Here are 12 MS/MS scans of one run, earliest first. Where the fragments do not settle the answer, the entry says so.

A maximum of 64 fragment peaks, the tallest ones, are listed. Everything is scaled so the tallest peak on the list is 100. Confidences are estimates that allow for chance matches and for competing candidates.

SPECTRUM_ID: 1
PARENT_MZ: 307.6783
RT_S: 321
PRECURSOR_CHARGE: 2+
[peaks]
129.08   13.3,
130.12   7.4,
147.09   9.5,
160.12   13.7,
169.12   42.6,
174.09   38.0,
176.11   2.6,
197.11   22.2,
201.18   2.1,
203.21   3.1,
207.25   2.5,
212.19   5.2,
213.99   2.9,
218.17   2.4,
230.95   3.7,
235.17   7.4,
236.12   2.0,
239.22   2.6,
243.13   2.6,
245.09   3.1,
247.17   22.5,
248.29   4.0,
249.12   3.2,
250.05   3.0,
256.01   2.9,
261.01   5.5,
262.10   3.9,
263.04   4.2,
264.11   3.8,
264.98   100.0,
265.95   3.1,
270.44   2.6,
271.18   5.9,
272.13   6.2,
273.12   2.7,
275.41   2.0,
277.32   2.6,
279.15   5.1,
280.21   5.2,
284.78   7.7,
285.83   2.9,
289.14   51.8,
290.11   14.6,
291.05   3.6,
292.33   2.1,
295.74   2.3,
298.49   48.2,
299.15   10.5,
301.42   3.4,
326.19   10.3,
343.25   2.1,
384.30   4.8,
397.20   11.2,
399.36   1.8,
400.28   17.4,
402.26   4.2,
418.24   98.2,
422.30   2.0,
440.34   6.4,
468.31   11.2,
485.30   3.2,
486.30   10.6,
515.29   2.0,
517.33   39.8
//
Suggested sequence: not identified

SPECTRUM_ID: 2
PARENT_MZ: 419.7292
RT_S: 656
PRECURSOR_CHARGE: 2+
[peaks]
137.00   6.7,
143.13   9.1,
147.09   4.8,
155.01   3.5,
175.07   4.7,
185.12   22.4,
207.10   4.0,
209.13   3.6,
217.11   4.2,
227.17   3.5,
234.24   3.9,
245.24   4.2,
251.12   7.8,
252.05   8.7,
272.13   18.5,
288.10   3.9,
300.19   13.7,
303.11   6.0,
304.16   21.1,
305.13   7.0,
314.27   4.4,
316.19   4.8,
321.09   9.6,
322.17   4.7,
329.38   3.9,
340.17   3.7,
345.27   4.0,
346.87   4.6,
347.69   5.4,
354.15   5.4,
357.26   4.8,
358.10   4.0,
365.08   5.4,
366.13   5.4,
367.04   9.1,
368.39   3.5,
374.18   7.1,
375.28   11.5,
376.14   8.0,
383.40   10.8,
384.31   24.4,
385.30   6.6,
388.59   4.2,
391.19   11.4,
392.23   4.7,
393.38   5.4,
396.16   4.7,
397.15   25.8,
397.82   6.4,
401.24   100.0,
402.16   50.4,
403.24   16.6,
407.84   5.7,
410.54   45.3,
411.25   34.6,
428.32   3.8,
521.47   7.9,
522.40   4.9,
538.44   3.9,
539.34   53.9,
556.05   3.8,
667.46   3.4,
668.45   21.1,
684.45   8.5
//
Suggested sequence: no peptide assigned

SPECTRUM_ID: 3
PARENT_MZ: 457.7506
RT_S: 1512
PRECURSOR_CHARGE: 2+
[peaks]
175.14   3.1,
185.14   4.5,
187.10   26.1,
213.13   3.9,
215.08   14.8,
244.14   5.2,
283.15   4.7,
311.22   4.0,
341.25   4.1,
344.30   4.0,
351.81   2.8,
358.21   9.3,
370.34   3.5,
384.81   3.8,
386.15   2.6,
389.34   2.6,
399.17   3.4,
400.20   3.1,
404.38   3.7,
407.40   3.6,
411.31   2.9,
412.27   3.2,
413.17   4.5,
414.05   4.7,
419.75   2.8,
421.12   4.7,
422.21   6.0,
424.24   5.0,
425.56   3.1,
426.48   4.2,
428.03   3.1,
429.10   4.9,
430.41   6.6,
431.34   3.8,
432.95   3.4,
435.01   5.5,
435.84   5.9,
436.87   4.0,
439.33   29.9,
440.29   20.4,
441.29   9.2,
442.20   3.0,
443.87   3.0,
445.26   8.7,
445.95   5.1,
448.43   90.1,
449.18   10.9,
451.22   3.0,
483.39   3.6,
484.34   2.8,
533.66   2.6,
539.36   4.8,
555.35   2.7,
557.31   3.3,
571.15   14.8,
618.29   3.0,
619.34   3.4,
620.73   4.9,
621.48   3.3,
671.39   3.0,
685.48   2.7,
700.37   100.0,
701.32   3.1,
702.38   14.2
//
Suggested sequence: TIENVNPK 0.95
Theoretical neutral mass: 913.4869 Da
Intensity explained: 49%
Bond coverage: 4 of 7
Protein's organism: Staphylococcus aureus
Order taken from the database: T1-I2, N4-V5, P7-K8
Peak annotations:
a_2: 187.10
b_2: 215.08
y_2: 244.14
y_3: 358.21
precursor-H2O^2: 448.43
b_5: 557.31
y_5: 571.15
b_6: 671.39
y_6: 700.37
y_6+i: 701.32

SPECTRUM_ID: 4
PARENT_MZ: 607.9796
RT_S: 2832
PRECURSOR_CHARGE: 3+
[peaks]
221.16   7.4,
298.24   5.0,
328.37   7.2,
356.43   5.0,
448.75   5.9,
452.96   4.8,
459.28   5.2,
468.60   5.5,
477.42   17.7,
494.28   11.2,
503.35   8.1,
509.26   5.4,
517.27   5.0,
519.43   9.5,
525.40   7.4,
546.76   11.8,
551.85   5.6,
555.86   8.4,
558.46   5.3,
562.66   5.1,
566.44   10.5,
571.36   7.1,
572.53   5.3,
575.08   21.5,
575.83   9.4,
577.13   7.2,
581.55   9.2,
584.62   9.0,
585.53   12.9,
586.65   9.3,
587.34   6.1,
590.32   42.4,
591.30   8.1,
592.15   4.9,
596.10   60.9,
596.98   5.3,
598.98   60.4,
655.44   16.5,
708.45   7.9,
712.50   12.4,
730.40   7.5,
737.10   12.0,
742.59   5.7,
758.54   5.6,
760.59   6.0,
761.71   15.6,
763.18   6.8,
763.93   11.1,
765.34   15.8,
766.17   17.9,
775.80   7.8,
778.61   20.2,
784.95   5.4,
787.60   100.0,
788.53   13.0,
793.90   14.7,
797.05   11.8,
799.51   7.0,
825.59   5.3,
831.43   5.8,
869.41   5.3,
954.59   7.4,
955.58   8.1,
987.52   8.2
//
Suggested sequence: no reliable match

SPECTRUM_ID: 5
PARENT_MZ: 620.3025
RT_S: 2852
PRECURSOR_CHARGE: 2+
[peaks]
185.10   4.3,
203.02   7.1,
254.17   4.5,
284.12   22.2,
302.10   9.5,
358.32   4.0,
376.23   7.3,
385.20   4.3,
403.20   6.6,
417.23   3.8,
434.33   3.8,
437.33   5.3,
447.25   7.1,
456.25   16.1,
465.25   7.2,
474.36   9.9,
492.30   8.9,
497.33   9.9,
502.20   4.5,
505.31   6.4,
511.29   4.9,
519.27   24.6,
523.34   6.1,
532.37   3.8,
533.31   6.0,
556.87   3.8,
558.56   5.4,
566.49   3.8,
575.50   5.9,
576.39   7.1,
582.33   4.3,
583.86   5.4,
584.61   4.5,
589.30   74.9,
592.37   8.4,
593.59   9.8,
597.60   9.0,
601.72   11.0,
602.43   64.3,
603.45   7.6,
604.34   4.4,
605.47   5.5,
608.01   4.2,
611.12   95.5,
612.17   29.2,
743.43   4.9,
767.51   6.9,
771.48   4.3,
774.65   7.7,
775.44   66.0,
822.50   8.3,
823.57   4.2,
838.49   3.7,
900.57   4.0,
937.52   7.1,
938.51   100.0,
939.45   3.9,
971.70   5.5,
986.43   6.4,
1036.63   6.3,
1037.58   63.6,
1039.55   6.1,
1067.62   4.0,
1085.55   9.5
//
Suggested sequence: unknown

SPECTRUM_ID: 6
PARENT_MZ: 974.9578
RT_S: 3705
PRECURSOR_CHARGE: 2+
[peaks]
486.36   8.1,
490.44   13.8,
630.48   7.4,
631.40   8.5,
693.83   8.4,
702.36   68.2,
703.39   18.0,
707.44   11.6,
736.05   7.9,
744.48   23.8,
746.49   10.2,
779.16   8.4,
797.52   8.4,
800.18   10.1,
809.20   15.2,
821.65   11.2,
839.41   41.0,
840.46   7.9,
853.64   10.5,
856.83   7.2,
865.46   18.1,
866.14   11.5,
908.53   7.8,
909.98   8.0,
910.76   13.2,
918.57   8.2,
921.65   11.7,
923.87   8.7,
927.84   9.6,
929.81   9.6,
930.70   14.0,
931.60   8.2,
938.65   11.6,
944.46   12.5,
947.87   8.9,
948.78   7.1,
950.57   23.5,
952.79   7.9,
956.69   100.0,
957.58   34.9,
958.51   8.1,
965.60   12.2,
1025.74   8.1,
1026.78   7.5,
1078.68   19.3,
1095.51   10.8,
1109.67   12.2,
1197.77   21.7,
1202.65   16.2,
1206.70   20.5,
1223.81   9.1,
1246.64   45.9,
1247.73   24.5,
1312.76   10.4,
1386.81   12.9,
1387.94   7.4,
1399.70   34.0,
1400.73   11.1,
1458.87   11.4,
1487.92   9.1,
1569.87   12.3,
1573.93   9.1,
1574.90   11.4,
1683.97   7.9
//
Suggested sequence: not identified

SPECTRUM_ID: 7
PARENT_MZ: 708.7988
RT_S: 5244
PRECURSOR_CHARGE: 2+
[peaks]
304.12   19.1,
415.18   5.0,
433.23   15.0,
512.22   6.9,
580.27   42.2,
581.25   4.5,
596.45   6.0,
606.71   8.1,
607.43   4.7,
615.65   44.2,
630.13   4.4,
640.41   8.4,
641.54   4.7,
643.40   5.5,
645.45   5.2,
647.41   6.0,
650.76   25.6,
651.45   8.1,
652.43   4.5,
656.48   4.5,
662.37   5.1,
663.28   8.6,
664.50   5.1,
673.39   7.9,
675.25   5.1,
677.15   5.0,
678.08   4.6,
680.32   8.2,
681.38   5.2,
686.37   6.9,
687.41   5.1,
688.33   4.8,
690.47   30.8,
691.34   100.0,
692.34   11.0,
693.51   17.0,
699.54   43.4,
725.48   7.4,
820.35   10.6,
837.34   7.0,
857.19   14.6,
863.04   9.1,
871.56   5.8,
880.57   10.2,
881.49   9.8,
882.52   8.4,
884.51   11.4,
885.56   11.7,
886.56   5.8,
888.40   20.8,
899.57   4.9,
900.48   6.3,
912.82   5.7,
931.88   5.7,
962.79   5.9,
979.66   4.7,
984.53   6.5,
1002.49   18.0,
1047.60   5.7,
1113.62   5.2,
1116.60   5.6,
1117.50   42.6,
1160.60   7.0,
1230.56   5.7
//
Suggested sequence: not identified

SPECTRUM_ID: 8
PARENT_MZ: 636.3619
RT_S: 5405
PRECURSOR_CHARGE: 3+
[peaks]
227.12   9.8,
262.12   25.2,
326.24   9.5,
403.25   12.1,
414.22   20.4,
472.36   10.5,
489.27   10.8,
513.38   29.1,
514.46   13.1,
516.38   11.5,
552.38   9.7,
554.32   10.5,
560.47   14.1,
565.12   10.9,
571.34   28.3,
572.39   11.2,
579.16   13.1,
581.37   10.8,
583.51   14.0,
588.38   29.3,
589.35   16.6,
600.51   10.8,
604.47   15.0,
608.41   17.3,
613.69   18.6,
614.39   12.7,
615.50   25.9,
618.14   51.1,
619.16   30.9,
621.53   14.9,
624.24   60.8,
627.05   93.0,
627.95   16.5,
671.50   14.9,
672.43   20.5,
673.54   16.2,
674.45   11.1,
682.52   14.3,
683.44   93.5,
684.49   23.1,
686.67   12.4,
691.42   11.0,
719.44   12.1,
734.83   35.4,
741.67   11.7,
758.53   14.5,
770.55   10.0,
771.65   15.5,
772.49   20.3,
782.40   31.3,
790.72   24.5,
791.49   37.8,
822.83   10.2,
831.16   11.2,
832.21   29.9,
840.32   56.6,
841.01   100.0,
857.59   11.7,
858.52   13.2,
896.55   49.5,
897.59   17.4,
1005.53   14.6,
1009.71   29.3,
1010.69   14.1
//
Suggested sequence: none found

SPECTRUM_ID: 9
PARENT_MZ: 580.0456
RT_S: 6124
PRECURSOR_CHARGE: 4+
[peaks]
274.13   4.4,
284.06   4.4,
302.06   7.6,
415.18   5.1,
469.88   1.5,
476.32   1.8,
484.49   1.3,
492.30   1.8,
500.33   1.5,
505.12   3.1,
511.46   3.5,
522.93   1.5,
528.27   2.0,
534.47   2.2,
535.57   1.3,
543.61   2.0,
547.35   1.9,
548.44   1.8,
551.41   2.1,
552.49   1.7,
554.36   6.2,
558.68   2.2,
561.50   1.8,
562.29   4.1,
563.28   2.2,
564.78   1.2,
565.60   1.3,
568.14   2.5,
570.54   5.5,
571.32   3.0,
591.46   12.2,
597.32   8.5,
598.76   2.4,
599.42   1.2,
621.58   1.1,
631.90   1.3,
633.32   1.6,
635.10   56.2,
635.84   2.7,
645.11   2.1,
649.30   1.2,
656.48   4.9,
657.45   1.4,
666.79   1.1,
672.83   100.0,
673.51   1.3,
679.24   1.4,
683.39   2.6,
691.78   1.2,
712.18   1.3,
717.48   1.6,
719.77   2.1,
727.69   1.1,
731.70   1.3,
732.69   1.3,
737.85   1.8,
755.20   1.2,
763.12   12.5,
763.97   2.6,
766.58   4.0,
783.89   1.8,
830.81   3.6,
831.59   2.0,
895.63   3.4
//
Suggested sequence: no confident match

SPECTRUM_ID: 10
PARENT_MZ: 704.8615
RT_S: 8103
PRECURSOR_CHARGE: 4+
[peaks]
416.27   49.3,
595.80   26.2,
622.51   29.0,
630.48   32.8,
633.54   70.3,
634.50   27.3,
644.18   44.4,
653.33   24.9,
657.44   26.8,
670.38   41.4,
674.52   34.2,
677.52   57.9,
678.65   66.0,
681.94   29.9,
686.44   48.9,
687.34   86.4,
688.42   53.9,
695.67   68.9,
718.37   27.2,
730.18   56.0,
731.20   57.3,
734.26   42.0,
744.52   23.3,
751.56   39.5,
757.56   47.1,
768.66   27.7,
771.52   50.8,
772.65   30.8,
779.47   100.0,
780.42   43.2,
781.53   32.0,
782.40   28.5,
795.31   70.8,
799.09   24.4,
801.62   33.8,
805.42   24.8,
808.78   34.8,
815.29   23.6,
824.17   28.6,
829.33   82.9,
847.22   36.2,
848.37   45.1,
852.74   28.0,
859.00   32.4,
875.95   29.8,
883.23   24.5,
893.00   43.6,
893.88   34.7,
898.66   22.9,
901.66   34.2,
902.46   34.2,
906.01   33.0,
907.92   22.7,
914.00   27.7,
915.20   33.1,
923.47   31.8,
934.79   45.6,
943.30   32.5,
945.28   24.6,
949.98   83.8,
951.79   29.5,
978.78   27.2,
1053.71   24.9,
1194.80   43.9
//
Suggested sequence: none found

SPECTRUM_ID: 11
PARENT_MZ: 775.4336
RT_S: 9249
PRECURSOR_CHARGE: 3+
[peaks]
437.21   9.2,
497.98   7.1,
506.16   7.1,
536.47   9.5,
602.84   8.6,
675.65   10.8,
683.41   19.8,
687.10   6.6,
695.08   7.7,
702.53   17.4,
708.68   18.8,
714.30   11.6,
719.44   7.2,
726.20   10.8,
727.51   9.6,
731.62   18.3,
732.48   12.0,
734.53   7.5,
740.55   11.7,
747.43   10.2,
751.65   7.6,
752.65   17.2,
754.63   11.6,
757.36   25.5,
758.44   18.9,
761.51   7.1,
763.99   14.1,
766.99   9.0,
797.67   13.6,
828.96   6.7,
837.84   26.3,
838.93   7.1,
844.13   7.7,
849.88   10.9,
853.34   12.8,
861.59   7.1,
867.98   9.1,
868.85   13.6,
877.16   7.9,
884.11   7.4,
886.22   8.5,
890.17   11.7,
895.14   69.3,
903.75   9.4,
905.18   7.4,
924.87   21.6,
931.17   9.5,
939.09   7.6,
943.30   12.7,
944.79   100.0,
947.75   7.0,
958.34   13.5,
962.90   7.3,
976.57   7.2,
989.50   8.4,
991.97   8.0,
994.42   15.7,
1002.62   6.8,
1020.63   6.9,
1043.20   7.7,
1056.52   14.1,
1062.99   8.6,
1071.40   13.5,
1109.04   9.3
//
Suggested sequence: [Gln->pyro-Glu]-QIIVVDPMLATGASAIEAITSLK 0.60
Peak annotations:
b_4: 437.21
b_5: 536.47
b_15^2: 726.20
y_7: 761.51
y_17^2 or b_17-H2O^2: 837.84
b_8-H2O: 861.59
y_18^2: 895.14
b_19^2: 939.09
y_19^2: 944.79
b_20^2: 989.50
y_20^2: 994.42

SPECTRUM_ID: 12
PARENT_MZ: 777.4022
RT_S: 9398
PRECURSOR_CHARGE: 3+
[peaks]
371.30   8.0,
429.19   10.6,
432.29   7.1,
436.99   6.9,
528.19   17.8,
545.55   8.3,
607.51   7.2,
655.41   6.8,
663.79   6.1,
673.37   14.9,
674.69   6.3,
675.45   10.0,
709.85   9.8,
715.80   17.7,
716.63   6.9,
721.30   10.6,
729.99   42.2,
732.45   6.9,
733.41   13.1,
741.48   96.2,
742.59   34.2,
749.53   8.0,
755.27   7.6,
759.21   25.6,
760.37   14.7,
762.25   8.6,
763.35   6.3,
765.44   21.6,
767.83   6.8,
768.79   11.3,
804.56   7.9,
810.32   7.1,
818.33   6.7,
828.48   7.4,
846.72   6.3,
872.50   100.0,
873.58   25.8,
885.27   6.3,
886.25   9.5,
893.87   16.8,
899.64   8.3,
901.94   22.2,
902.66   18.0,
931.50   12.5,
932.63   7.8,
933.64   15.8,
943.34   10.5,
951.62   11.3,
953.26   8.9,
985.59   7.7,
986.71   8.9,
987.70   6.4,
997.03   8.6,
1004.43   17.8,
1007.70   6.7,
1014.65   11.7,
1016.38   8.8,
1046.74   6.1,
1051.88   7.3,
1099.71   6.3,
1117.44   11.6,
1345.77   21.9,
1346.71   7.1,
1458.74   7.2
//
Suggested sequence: unknown

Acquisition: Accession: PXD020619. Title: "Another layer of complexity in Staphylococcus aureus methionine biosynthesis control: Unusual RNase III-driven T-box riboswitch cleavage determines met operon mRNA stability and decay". The sample comes from Staphylococcus aureus subsp. aureus str. Newman. The proteins underwent trypsin digestion. Fragmentation mode: CID. Fragments were measured at unit resolution, so match them within 0.5 m/z.